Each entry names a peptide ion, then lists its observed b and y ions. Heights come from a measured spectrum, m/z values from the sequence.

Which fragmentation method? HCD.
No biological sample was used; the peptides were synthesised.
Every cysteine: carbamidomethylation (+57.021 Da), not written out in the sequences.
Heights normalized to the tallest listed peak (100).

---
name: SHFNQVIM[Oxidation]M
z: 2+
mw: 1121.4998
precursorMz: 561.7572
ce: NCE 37
mz: [150.06, 225.10, 297.09, 307.64, 357.17, 372.17, 410.18, 486.21, 614.27, 713.34, 826.42]
abundance: [21, 56, 60, 15, 4, 35, 7, 27, 100, 71, 15]
ion: ["y1", "b2", "y2", "b5^2", "b6^2", "b3", "y3", "b4", "b5", "b6", "b7"]

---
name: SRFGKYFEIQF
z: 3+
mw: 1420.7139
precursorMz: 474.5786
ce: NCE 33
mz: [166.09, 244.14, 294.14, 370.20, 391.21, 443.73, 448.23, 508.25, 564.80, 576.33, 628.82, 739.39, 886.46, 1015.50, 1128.58]
abundance: [100, 10, 2, 4, 7, 17, 9, 35, 18, 22, 2, 15, 7, 17, 3]
ion: ["y1", "b2", "y2", "b6^2", "b3", "b7^2", "b4", "b8^2", "b9^2", "b5", "b10^2", "b6", "b7", "b8", "b9"]

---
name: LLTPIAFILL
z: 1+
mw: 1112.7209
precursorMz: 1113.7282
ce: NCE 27
mz: [227.18, 245.19, 328.22, 425.28, 538.36, 609.40, 756.47, 786.51, 869.55, 887.56, 982.63]
abundance: [4, 5, 7, 4, 14, 29, 92, 36, 100, 11, 35]
ion: ["b2", "y2", "b3", "b4", "b5", "b6", "b7", "y7", "b8", "y8", "b9"]

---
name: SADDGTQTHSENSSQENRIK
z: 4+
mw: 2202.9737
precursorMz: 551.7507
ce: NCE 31
mz: [147.11, 159.08, 260.20, 265.67, 274.10, 330.20, 389.13, 394.22, 416.30, 437.74, 481.26, 510.58, 530.34, 538.28, 553.27, 586.95, 602.80, 605.96, 622.24, 644.30, 646.32, 659.38, 682.64, 686.63, 706.32, 714.84, 765.37, 787.44, 829.40, 874.47, 879.92, 908.43, 961.51, 965.95]
abundance: [5, 36, 1, 1, 7, 1, 4, 1, 1, 3, 3, 1, 4, 3, 2, 5, 2, 30, 1, 28, 10, 8, 100, 1, 13, 12, 15, 6, 7, 4, 3, 7, 1, 1]
ion: ["y1", "b2", "y2", "y4^2", "b3", "y5^2", "b4", "y6^2", "y3", "y7^2", "y8^2", "y13^3", "y4", "y9^2", "y14^3", "y15^3", "y10^2", "y16^3", "b12^2", "y17^3", "y11^2", "y5", "y18^3", "b19^3", "y19^3", "y12^2", "y13^2", "y6", "y14^2", "y7", "y15^2", "y16^2", "y8", "y17^2"]

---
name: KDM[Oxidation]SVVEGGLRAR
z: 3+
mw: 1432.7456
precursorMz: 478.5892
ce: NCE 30
mz: [175.12, 244.13, 315.20, 379.72, 429.25, 478.79, 522.30, 577.27, 595.82, 629.38, 653.33, 805.38]
abundance: [9, 10, 48, 3, 11, 12, 41, 5, 43, 3, 100, 4]
ion: ["y1", "b2", "y6^2", "y7^2", "y8^2", "y9^2", "y10^2", "b5", "y11^2", "y6", "y12^2", "b7"]

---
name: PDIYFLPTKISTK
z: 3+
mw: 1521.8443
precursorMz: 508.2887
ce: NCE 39
mz: [147.11, 213.09, 248.16, 326.17, 335.19, 339.21, 387.74, 444.28, 448.28, 489.23, 576.37, 599.35, 636.30, 677.42, 749.39, 774.47, 887.56, 1034.62, 1197.69]
abundance: [29, 100, 12, 85, 34, 3, 39, 4, 32, 46, 24, 4, 22, 27, 4, 93, 12, 7, 3]
ion: ["y1", "b2", "y2", "b3", "y3", "y6^2", "y7^2", "y8^2", "y4", "b4", "y5", "y10^2", "b5", "y6", "b6", "y7", "y8", "y9", "y10"]

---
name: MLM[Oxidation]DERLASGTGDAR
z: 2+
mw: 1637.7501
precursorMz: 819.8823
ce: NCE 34
mz: [175.12, 245.13, 246.16, 502.27, 566.79, 624.30, 663.31, 734.34, 847.43, 1393.61, 1394.63]
abundance: [38, 5, 100, 7, 42, 4, 6, 7, 7, 7, 4]
ion: ["y1", "b2", "y2", "y10^2", "y11^2", "y12^2", "y7", "y8", "y9", "b13", "y13"]